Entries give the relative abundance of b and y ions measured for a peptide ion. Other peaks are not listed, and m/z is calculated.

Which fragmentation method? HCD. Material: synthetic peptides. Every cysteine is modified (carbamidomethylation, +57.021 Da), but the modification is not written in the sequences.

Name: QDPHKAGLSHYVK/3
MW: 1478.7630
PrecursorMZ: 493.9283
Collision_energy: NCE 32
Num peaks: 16
147.113 67 y1
244.093 33 b2
246.181 25 y2
273.655 15 y4++
402.224 17 y7++
409.245 23 y3
437.743 12 y8++
501.790 33 y9++
546.303 36 y4
570.320 52 y10++
618.846 100 y11++
633.336 44 y5
746.420 5 y6
803.441 44 y7
874.478 57 y8
1002.573 38 y9

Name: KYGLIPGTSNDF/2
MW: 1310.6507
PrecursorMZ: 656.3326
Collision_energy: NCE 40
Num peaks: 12
166.086 89 y1
281.113 49 y2
292.166 17 b2
349.187 24 b3
395.156 10 y3
462.271 76 b4
575.355 100 b5
583.236 4 y5
729.429 10 b7
737.310 90 y7
830.477 10 b8
917.509 4 b9

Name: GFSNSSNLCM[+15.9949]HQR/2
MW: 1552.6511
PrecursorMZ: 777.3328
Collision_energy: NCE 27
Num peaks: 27
175.119 24 y1
205.097 20 b2
292.129 11 b3
303.178 38 y2
406.172 3 b4
440.236 27 y3
487.718 3 y7++
493.204 11 b5
531.234 13 y8++
574.750 23 y9++
580.236 4 b6
587.272 17 y4
631.772 30 y10++
675.288 100 y11++
694.279 4 b7
747.302 58 y5
748.822 14 y12++
807.363 8 b8
860.387 29 y6
974.430 28 y7
1061.462 38 y8
1114.429 2 b10
1148.494 32 y9
1251.488 11 b11
1262.536 8 y10
1349.568 9 y11
1379.547 10 b12

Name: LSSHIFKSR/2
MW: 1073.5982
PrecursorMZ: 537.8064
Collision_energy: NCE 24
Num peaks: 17
175.119 1 y1
201.123 1 b2
262.151 1 y2
390.246 1 y3
394.232 3 y6++
425.214 2 b4
437.748 5 y7++
481.264 4 y8++
537.314 11 y4
538.298 100 b5
650.398 3 y5
685.367 1 b6
787.457 1 y6
813.462 1 b7
874.489 1 y7
900.494 1 b8
961.521 1 y8

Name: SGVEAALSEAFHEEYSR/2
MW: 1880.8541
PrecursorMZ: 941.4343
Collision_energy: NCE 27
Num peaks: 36
175.119 5 y1
244.129 13 b3
262.151 5 y2
373.172 12 b4
425.214 11 y3
444.209 17 b5
515.246 38 b6
554.257 12 y4
584.257 5 y9++
627.773 2 y10++
628.330 20 b7
683.299 19 y5
684.315 12 y11++
715.362 8 b8
719.833 16 y12++
755.352 25 y13++
810.862 4 b15++
819.873 30 y14++
820.358 46 y6
844.405 2 b9
869.408 8 y15++
897.918 2 y16++
915.442 11 b10
967.427 36 y7
1038.464 39 y8
1062.510 4 b11
1167.506 32 y9
1199.569 7 b12
1254.539 100 y10
1328.612 7 b13
1367.623 53 y11
1438.660 40 y12
1457.654 7 b14
1509.697 17 y13
1620.718 4 b15
1638.740 8 y14

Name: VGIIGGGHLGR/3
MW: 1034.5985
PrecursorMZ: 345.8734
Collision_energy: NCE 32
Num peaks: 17
157.097 8 b2
175.119 10 y1
232.140 17 y2
241.645 17 y4++
270.156 9 y5++
270.181 2 b3
298.667 17 y6++
327.178 64 y7++
345.224 29 y3
383.720 17 y8++
440.262 1 y9++
468.772 1 y10++
482.283 7 y4
539.305 6 y5
596.326 17 y6
653.348 100 y7
766.432 23 y8

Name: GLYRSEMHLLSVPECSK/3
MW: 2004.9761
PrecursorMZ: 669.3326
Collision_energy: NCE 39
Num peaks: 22
147.113 21 y1
171.113 18 b2
234.145 14 y2
394.175 44 y3
460.231 2 y8++
487.729 54 b8++
490.277 5 b4
523.218 10 y4
544.271 25 b9++
577.309 3 b5
600.813 6 b10++
620.271 100 y5
644.329 5 b11++
706.352 53 b6
719.339 9 y6
742.390 2 b13++
806.371 7 y7
837.392 88 b7
919.455 5 y8
930.443 4 b16++
974.451 21 b8
1032.539 2 y9

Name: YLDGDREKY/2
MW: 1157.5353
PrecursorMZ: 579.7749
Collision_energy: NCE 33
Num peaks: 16
182.081 5 y1
277.155 11 b2
310.176 2 y2
384.188 3 y6++
392.182 3 b3
441.701 4 y7++
489.238 2 b8++
498.243 12 y8++
595.320 7 y4
710.347 2 y5
720.331 2 b6
767.368 40 y6
849.374 2 b7
882.395 100 y7
977.469 7 b8
995.479 28 y8

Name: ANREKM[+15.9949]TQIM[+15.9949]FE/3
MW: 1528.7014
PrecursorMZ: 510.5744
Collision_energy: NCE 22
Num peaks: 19
148.060 30 y1
186.087 1 b2
295.129 38 y2
300.167 1 b5++
342.188 1 b3
373.684 1 b6++
424.208 1 b7++
442.164 6 y3
471.231 2 b4
488.237 8 b8++
544.779 26 b9++
555.248 1 y4
599.326 1 b5
618.297 100 b10++
672.818 1 y10++
691.831 59 b11++
746.361 1 b6
784.355 1 y6
847.409 1 b7

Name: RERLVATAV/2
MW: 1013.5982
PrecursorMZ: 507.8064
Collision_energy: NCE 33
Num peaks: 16
118.086 100 y1
189.123 71 y2
278.172 9 b4++
286.151 26 b2
290.171 12 y3
327.706 25 b5++
361.208 5 y4
363.224 28 b6++
413.748 67 b7++
442.252 7 b3
449.267 77 b8++
555.336 18 b4
654.405 5 b5
725.442 6 b6
729.462 24 y7
858.504 18 y8

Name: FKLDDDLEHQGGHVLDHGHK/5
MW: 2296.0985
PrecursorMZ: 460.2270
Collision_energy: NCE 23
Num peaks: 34
147.113 12 y1
239.630 17 y4++
252.644 3 b4++
276.171 36 b2
284.172 3 y2
310.158 3 b5++
341.193 12 y3
353.685 6 y6++
367.671 17 b6++
389.255 8 b3
403.219 15 y7++
424.213 2 b7++
441.222 54 y12+++
484.236 40 y13+++
488.735 3 b8++
498.232 17 b13+++
504.282 5 b4
521.931 36 y14+++
528.770 10 y10++
557.264 3 b9++
560.273 26 y15+++
592.800 10 y11++
593.279 23 y5
598.615 58 y16+++
607.292 24 b16+++
619.309 14 b5
636.958 100 y17+++
661.329 8 y12++
671.985 3 b18+++
678.315 7 b12++
706.363 14 y6
734.336 45 b6
746.844 9 b13++
847.420 9 b7

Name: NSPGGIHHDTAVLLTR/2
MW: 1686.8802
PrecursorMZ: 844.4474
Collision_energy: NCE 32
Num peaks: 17
175.119 15 y1
389.251 6 y3
513.291 16 y9++
526.262 5 b6
581.820 35 y10++
638.362 7 y11++
663.321 6 b7
666.873 7 y12++
695.383 7 y13++
743.910 100 y14++
773.488 13 y7
787.426 17 y15++
888.515 26 y8
915.407 5 b9
1025.574 49 y9
1162.633 27 y10
1389.760 6 y13

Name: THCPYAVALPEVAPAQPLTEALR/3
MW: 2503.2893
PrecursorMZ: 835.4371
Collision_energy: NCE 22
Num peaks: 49
175.119 2 y1
239.114 3 b2
288.203 1 y2
359.240 2 y3
365.652 1 b6++
399.145 3 b3
400.237 6 y7++
415.187 5 b7++
450.705 17 b8++
464.267 3 y8++
488.283 2 y4
507.247 16 b9++
548.311 100 y10++
555.774 3 b10++
583.830 23 y11++
589.330 2 y5
620.295 26 b11++
633.364 3 y12++
659.261 1 b5
669.829 46 b12++
702.414 1 y6
705.348 47 b13++
730.298 3 b6
746.412 63 y14++
753.874 2 b14++
789.393 3 b15++
799.467 31 y7
802.954 5 y15++
829.366 10 b7
838.473 1 y16++
853.422 6 b16++
900.403 17 b8
901.948 1 b17++
927.526 7 y8
998.563 4 y9
1013.487 59 b9
1053.583 1 y20++
1095.616 95 y10
1133.599 1 y21++
1166.653 17 y11
1239.583 6 b11
1265.721 3 y12
1338.651 5 b12
1394.764 1 y13
1409.688 20 b13
1491.817 9 y14
1577.778 1 b15
1604.901 1 y15
1705.837 1 b16

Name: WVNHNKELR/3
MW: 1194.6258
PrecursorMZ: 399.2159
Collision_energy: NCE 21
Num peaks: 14
175.119 6 y1
269.132 1 b4++
273.174 3 y4++
286.155 8 b2
288.203 10 y2
330.195 7 y5++
398.725 27 y6++
417.246 18 y3
455.746 87 y7++
505.281 100 y8++
537.257 2 b4
545.341 4 y4
651.300 1 b5
659.383 5 y5